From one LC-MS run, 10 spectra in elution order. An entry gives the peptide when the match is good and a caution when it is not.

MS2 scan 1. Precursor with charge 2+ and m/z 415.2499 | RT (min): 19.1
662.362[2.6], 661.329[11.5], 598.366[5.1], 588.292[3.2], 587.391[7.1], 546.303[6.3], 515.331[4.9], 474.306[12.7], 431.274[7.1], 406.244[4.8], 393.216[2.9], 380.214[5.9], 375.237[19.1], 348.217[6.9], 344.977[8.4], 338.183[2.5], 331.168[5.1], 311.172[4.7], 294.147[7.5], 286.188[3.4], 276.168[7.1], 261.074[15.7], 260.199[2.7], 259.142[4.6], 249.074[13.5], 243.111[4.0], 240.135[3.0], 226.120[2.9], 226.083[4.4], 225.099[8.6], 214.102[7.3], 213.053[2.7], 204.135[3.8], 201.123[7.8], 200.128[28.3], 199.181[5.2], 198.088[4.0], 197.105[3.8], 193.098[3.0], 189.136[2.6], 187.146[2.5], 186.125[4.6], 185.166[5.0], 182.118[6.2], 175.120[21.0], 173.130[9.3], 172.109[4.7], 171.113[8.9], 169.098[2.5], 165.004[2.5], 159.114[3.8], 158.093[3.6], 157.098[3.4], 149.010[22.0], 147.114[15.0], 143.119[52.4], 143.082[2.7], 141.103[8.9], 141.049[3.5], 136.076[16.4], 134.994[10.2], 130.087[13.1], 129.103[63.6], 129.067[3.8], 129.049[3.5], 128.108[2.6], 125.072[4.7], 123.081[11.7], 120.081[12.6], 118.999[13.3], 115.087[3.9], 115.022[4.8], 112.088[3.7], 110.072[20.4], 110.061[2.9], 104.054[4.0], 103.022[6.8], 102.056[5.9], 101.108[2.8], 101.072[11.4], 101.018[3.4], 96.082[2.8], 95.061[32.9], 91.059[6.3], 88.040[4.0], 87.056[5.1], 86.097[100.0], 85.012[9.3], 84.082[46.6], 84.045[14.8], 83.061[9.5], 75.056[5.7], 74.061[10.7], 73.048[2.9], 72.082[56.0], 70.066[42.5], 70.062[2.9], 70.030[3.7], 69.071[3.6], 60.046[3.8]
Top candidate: QNIVVSR(+14.02)
Conf.: 65%
Could also be: something unlisted (35%)
Peak assignments: 60.046 (immonium S), 72.082 (immonium V), 84.045 (immonium Q-NH3), 86.097 (immonium L/I), 87.056 (immonium N), 101.072 (a1), 172.109 (y1-NH3), 189.136 (y1), 225.099 (b2-H2O), 226.083 (b2-NH3), 243.111 (b2), 259.142 (y2-NH3), 276.168 (y2), 338.183 (b3-H2O), 375.237 (y3), 406.244 (parent-H2O^2+), 474.306 (y4), 587.391 (y5)

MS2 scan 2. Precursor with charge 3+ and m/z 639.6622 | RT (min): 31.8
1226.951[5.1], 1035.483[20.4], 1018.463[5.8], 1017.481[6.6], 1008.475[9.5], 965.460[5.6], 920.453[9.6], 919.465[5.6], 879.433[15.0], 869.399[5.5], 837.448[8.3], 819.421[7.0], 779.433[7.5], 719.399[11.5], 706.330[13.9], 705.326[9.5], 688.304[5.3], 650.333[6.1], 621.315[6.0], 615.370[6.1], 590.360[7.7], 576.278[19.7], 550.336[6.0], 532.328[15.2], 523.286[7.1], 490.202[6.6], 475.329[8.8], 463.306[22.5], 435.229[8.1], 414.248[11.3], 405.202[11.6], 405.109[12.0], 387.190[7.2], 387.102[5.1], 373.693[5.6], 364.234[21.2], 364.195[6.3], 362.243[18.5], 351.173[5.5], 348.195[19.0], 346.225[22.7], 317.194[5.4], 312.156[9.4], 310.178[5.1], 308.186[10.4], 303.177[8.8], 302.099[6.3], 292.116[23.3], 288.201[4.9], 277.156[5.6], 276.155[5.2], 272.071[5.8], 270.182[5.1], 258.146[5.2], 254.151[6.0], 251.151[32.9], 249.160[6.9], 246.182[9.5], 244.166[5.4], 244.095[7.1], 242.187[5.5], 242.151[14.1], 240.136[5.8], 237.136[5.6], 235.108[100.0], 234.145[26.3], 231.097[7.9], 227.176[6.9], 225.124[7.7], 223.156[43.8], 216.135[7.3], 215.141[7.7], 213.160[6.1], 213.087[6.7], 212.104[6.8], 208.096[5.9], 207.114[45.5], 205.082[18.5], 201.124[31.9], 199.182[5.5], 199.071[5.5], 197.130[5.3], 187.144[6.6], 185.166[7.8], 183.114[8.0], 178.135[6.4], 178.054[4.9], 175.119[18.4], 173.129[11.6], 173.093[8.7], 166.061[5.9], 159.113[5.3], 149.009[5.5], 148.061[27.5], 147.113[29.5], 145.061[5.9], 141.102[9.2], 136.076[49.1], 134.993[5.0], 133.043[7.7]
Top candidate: HILVSTQQEC(+57.02)EDIKSK as its M+2 isotope
Conf.: 98%
Could also be: none in contention
PTMs: carbamidomethylation on C10; Matched intensity: 28%; Backbone bonds with an ion: 13 of 15; Residues whose order the peaks leave open: H1-I2, T6-Q7
Peak assignments: 133.043 (immonium C(cam)), 147.113 (y1), 216.135 (y2-H2O), 223.156 (a2), 234.145 (y2), 251.151 (b2), 317.194 (b6-H2O^2+), 346.225 (b3-H2O), 362.243 (y3), 364.234 (b3), 387.102 (internal C(+57.02)ED-H2O), 405.109 (internal C(+57.02)ED), 463.306 (b4), 475.329 (y4), 532.328 (b5-H2O), 550.336 (b5), 590.360 (y5), 719.399 (y6), 779.433 (b7), 879.433 (y7), 1008.475 (y8)

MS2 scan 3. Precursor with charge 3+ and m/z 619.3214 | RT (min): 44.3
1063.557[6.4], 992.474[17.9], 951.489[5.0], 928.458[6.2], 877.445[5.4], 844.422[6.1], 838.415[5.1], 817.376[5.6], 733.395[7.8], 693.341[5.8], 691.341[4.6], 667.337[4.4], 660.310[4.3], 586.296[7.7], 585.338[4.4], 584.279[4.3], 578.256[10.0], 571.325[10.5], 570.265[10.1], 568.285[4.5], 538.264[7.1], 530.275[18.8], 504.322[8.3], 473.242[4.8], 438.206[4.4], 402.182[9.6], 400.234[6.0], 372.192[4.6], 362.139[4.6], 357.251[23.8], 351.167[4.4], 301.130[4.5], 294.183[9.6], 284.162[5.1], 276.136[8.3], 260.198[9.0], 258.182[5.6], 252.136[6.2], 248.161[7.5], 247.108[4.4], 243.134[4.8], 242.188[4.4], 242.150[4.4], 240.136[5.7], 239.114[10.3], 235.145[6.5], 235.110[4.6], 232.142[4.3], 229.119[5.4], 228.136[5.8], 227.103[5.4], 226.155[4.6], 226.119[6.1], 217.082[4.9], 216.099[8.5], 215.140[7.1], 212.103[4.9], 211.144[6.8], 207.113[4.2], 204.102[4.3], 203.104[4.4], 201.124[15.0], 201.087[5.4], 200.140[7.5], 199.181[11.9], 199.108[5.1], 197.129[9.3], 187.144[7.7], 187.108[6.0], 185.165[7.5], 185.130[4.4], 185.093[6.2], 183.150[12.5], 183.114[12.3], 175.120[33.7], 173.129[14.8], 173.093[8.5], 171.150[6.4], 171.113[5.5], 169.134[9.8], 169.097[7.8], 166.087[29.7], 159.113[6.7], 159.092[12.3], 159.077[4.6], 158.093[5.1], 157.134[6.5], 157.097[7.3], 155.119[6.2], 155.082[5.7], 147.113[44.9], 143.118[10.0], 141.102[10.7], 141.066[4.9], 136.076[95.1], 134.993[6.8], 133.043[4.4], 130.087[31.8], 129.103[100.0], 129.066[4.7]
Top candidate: KYTHYVTTQNDFPLK as its M+1 isotope
Conf.: 99%
Could also be: none in contention
PTMs: none; Matched intensity: 37%; Backbone bonds with an ion: 8 of 14; Residues whose order the peaks leave open: K1-H4, T7-Q9, N10-D11
Peak assignments: 129.103 (y1-H2O), 130.087 (y1-NH3), 136.076 (immonium Y), 147.113 (y1), 242.188 (y2-H2O), 260.198 (y2), 357.251 (y3), 402.182 (internal YTH), 473.242 (y8-NH3^2+), 504.322 (y4), 530.275 (b4), 693.341 (b5), 733.395 (y6), 844.422 (y7-NH3), 1063.557 (y9)

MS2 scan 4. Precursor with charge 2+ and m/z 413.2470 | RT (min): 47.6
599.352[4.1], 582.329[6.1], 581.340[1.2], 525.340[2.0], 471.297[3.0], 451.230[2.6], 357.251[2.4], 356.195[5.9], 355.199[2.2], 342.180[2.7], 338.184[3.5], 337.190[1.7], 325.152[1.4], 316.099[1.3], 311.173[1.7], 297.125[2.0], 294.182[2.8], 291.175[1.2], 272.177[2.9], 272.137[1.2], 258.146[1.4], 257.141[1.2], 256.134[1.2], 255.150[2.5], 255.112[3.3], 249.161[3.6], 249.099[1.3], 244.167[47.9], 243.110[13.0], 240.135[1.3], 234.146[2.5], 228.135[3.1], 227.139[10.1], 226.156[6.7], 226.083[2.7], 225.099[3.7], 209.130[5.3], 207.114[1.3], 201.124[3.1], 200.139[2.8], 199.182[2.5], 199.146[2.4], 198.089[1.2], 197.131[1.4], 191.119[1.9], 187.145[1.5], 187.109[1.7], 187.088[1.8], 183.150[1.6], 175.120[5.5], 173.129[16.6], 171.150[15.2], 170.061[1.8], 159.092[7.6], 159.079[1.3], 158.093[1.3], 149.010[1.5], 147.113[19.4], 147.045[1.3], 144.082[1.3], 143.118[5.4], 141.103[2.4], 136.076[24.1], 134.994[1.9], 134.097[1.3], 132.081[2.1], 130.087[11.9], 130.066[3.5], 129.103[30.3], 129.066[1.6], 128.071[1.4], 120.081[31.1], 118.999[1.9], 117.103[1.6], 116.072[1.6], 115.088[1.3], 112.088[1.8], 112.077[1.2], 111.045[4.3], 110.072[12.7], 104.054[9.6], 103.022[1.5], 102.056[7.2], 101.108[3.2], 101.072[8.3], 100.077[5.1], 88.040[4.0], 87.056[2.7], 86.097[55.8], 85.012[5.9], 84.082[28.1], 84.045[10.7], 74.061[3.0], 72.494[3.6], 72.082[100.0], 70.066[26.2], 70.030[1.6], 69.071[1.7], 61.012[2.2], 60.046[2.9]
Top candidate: (+27.99)-VVQNIPK
Conf.: 85%
Could also be: something unlisted (15%)
PTMs: formylation on the N-terminus; Matched intensity: 62%; Backbone bonds with an ion: 6 of 6; Residues whose order the peaks leave open: none
Peak assignments: 70.066 (immonium P), 72.082 (immonium V), 84.045 (immonium Q-NH3), 84.082 (immonium K-NH3), 86.097 (immonium L/I), 87.056 (immonium N), 100.077 (a1), 101.072 (immonium Q), 101.108 (immonium K), 128.071 (b1), 129.103 (y1-H2O), 130.087 (y1-NH3), 147.113 (y1), 199.146 (a2), 200.139 (internal VQ-CO), 209.130 (b2-H2O), 226.156 (y2-H2O), 227.139 (b2), 228.135 (internal VQ), 243.110 (internal QN), 244.167 (y2), 337.190 (b3-H2O), 342.180 (internal VQN), 355.199 (b3), 356.195 (internal QNI), 357.251 (y3), 451.230 (b4-H2O), 471.297 (y4), 582.329 (b5), 599.352 (y5)

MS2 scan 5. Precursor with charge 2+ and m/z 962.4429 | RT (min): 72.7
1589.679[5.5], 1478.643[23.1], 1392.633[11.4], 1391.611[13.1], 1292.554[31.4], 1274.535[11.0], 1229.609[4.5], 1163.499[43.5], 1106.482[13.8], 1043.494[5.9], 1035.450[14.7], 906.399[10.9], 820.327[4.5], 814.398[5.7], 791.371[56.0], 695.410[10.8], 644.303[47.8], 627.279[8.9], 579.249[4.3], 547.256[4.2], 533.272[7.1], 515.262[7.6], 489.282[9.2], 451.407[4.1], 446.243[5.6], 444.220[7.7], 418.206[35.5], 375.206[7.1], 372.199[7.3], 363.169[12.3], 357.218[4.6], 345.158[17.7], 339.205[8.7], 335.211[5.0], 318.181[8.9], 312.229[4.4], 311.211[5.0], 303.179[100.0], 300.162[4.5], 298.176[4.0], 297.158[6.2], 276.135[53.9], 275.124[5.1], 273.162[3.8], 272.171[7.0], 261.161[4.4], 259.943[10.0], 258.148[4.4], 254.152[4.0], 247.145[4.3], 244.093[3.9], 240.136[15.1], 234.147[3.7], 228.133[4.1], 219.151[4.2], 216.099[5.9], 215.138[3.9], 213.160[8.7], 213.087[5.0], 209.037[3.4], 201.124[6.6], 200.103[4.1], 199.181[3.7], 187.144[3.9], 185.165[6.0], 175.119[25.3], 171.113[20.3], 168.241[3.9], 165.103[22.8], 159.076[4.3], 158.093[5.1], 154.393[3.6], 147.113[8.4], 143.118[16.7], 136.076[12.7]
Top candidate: AVFQSVEGAEDFPEN(+0.98)GAR
Conf.: 99%
Could also be: none in contention
PTMs: deamidation on N15; Matched intensity: 69%; Backbone bonds with an ion: 15 of 17; Residues whose order the peaks leave open: A1-V2, G16-A17
Peak assignments: 143.118 (a2), 158.093 (y1-NH3), 171.113 (b2), 175.119 (y1), 216.099 (internal QS), 219.151 (internal VF-CO), 244.093 (internal N(+0.98)GA), 247.145 (internal VF), 276.135 (internal FQ), 303.179 (y3), 318.181 (b3), 345.158 (internal FQS-H2O), 363.169 (internal FQS), 375.206 (internal VFQ), 418.206 (y4), 446.243 (b4), 515.262 (b5-H2O), 533.272 (b5), 547.256 (y5), 627.279 (y6-NH3), 644.303 (y6), 791.371 (y7), 906.399 (y8), 1035.450 (y9), 1106.482 (y10), 1163.499 (y11), 1274.535 (y12-H2O), 1292.554 (y12), 1391.611 (y13), 1478.643 (y14), 1589.679 (y15-NH3)

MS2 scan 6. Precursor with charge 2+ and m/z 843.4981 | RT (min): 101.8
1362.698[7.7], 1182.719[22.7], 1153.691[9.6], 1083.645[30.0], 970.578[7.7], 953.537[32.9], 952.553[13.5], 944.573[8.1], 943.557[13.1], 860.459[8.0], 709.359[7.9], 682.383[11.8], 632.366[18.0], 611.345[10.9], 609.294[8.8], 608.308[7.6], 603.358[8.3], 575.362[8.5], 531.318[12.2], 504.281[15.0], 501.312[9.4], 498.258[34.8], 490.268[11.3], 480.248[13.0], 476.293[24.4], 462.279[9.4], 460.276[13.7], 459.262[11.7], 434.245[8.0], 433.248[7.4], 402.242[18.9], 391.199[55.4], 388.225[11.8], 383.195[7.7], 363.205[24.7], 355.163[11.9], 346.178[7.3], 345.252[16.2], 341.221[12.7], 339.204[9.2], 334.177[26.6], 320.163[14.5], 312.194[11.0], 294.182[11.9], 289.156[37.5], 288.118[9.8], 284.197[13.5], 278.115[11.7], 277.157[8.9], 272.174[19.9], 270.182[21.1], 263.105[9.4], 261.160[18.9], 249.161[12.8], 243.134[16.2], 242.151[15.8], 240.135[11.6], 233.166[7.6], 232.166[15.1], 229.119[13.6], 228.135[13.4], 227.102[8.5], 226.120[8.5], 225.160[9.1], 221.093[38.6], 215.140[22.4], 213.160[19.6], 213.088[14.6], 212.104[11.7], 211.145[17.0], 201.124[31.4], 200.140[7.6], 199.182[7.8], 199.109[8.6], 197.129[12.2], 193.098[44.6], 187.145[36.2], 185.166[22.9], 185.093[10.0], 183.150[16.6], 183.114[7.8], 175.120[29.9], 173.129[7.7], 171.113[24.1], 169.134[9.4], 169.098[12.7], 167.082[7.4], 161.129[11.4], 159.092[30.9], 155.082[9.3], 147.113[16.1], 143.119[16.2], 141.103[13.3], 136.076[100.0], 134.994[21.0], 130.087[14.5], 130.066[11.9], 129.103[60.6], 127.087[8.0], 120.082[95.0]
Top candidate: none found

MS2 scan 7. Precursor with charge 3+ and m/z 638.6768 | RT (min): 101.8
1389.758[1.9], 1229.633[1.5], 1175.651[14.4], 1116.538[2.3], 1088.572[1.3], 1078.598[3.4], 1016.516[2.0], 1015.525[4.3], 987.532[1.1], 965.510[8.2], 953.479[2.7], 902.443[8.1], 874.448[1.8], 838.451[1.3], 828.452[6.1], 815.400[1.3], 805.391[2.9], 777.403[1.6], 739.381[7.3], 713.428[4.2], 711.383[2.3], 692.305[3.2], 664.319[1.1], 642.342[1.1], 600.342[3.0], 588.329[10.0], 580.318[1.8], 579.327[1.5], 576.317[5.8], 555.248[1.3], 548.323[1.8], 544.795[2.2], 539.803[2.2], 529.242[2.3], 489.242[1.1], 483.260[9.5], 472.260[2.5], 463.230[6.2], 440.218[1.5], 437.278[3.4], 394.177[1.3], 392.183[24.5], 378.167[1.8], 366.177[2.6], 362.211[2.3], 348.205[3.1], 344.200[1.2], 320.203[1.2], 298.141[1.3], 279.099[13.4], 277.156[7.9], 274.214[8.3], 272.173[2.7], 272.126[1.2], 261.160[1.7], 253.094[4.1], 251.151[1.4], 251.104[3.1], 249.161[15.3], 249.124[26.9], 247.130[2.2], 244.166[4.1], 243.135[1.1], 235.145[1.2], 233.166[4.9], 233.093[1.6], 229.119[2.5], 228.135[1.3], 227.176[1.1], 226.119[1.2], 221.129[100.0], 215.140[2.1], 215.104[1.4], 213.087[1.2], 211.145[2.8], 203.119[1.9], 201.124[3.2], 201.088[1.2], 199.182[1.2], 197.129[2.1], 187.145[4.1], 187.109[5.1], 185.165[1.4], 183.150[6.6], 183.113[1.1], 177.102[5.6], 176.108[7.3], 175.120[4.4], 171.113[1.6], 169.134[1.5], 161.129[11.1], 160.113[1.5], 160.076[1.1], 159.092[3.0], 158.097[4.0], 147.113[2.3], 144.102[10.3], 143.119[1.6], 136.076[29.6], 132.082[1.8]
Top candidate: unknown

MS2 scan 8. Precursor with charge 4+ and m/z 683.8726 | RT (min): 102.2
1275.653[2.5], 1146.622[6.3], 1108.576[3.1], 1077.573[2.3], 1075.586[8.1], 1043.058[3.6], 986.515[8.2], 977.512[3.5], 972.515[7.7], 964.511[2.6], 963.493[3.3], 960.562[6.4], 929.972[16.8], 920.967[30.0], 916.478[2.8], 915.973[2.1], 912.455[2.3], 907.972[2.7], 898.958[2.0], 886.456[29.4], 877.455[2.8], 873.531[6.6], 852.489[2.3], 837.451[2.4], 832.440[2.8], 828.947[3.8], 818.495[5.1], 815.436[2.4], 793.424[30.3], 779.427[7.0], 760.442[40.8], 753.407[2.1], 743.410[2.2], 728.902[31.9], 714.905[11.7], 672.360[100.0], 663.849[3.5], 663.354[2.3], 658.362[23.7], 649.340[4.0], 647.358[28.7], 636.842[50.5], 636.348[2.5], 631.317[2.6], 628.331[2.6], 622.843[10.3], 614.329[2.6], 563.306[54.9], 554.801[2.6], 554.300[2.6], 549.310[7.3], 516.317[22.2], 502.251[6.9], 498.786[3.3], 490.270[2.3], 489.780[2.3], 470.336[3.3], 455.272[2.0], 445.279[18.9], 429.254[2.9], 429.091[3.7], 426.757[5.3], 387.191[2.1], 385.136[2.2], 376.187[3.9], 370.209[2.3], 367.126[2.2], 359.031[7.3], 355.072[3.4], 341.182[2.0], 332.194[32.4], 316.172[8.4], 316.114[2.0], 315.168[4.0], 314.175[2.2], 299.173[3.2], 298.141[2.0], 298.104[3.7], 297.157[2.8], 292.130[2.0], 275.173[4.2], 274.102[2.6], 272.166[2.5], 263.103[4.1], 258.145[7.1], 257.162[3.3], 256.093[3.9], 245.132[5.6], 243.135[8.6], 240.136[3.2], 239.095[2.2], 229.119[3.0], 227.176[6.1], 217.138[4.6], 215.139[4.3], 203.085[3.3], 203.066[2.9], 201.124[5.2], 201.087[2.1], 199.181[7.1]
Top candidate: RRPVTLEGSEFAIEADSIIMAIGQK as its M+1 isotope
Conf.: 99%
Could also be: none in contention
PTMs: none; Matched intensity: 79%; Backbone bonds with an ion: 17 of 24; Residues whose order the peaks leave open: R1-E7, Q24-K25
Peak assignments: 199.181 (internal II-CO), 201.087 (internal EA), 201.124 (internal VT), 203.066 (internal DS), 203.085 (internal MA), 215.139 (internal TL), 217.138 (internal IM-CO), 227.176 (internal II), 243.135 (internal LE), 245.132 (internal IM), 256.093 (internal EGS-H2O), 257.162 (y2-H2O), 258.145 (y2-NH3), 274.102 (internal EGS), 275.173 (y2), 298.104 (internal EAD-H2O), 299.173 (internal IGQ), 314.175 (internal AIE), 315.168 (y3-NH3), 316.114 (internal EAD), 316.172 (internal IMA), 332.194 (y3), 370.209 (internal AIGQ), 387.191 (internal LEGS), 426.757 (b7^2+), 429.254 (internal IIMA), 445.279 (y4), 455.272 (b8^2+), 489.780 (b9-H2O^2+), 490.270 (b9-NH3^2+), 498.786 (b9^2+), 516.317 (y5), 554.300 (b10-H2O^2+), 554.801 (b10-H2O^2+ isotope), 563.306 (b10^2+), 628.331 (b11-NH3^2+), 636.842 (b11^2+), 647.358 (y6), 663.354 (b12-H2O^2+), 663.849 (b12-NH3^2+), 672.360 (b12^2+), 728.902 (b13^2+), 743.410 (y7-NH3), 760.442 (y7), 793.424 (b14^2+), 828.947 (b15^2+), 873.531 (y8), 877.455 (b16-H2O^2+), 886.456 (b16^2+), 920.967 (b17-H2O^2+), 929.972 (b17^2+), 960.562 (y9), 977.512 (b18-H2O^2+), 986.515 (b18^2+), 1043.058 (b19^2+), 1075.586 (y10), 1108.576 (b20^2+), 1146.622 (y11)

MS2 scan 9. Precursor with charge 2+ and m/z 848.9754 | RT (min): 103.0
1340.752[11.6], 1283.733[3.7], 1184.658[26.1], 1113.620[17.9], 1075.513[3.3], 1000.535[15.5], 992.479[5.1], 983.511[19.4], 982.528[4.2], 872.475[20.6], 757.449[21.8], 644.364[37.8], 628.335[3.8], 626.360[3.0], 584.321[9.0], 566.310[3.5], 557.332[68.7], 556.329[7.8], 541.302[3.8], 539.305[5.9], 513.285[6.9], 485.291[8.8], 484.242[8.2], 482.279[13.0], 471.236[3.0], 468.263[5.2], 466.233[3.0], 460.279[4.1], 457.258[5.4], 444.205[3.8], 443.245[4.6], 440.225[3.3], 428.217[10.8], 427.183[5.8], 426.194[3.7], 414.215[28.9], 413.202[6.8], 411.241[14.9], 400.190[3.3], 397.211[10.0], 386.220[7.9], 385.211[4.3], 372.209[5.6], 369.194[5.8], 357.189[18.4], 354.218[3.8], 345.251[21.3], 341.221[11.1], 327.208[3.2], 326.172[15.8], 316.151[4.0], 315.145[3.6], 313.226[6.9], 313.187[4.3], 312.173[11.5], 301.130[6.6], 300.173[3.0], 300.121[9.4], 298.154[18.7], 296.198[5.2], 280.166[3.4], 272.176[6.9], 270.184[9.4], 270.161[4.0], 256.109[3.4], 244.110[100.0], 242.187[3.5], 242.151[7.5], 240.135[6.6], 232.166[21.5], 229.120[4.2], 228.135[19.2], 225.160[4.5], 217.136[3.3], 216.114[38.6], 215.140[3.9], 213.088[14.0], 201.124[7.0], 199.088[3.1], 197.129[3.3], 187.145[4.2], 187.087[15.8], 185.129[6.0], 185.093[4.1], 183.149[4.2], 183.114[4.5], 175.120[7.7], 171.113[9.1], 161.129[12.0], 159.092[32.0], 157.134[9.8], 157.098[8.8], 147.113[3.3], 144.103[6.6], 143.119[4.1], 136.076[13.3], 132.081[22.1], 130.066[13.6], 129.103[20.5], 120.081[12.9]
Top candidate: no reliable match

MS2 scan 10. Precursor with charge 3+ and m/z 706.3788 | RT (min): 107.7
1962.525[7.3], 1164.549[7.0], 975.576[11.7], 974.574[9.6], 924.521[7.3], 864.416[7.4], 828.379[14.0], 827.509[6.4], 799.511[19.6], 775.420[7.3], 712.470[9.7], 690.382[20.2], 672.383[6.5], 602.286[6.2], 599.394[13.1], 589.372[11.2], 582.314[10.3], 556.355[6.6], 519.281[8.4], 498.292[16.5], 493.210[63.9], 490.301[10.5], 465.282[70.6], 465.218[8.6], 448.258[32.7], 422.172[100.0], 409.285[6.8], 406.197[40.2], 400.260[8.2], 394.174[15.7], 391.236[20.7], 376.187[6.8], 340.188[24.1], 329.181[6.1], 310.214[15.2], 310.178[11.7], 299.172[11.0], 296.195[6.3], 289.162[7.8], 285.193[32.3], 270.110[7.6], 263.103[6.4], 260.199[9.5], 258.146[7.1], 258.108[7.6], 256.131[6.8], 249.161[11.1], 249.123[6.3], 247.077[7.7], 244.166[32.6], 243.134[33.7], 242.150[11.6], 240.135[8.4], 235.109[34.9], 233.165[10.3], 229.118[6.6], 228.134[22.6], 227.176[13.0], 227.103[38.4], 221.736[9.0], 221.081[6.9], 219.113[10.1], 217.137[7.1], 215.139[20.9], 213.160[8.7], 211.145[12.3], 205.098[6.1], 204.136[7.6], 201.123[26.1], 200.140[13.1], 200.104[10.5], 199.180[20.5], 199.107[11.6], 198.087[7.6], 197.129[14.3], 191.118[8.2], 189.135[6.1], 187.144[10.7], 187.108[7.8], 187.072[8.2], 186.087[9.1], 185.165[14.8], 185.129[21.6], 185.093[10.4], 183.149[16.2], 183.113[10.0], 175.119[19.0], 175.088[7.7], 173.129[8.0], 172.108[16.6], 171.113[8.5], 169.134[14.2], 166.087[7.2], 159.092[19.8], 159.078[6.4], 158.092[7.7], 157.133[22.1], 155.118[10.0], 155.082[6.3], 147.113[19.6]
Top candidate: DFPEIIEMDINPLVVFPK as its M+1 isotope
Conf.: 90%
Could also be: none in contention
PTMs: none; Matched intensity: 11%; Backbone bonds with an ion: 8 of 17; Residues whose order the peaks leave open: D1-F2, P3-I5, I6-N11, P12-L13
Peak assignments: 147.113 (y1), 235.109 (a2), 244.166 (y2), 263.103 (b2), 391.236 (y3), 400.260 (y7^2+), 490.301 (y4), 589.372 (y5), 602.286 (b5), 799.511 (y7)

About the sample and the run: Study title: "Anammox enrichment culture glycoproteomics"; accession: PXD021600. The study covers Candidatus Kuenenia stuttgartensis and Candidatus Brocadia sapporoensis. Conditions of this sample: material: enrichment culture biomass. The proteins were cleaved with trypsin. For these measurements the instrument was Q Exactive and fragmentation was done by HCD.